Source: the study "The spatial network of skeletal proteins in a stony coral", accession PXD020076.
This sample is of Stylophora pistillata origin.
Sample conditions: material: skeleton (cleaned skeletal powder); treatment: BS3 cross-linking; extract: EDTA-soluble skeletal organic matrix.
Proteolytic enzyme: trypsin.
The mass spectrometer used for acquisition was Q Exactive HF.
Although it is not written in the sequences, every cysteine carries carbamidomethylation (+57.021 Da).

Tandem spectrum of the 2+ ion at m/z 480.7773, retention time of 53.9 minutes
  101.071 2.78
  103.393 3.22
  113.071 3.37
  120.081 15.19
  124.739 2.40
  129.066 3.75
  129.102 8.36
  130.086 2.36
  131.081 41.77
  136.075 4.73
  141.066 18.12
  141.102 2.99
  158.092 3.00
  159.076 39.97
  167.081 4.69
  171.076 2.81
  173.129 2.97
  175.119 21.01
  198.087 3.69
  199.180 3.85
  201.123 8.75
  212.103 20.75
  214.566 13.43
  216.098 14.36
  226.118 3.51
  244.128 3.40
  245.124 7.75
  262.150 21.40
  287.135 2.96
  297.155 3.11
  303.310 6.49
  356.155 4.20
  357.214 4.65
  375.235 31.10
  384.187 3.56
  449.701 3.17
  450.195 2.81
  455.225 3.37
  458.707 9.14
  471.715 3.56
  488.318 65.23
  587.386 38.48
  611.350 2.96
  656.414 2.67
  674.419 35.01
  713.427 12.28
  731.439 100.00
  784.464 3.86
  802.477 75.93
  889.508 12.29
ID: ASAGSVLISR
Assignment confidence: 99%
Other contenders: n/a
Mods: none | Precursor mass error: +0.1 ppm | Intensity explained: 86% | Bond coverage: 9 of 9
Labelled peaks: 175.119 = y1+ | 262.150 = y2+ | 375.235 = y3+ | 488.318 = y4+ | 587.386 = y5+ | 674.419 = y6+ | 731.439 = y7+ | 802.477 = y8+ | 889.508 = y9+ | 159.076 = b2+ | 287.135 = b4+ | 158.092 = y1-NH3+ | 245.124 = y2-NH3+ | 656.414 = y6-H2O+ | 713.427 = y7-H2O+ | 357.214 = y7-H2O++ | 784.464 = y8-H2O+ | 141.066 = b2-H2O+ | 212.103 = b3-H2O+ | 356.155 = b5-H2O+ | 455.225 = b6-H2O+ | 131.081 = a2+ | 101.071 = internal-AG-CO | 129.066 = internal-AG | 173.129 = internal-IS-CO | 198.087 = internal-SAG-H2O | 201.123 = internal-IS | 216.098 = internal-SAG | 226.118 = internal-GSV-H2O | 244.128 = internal-GSV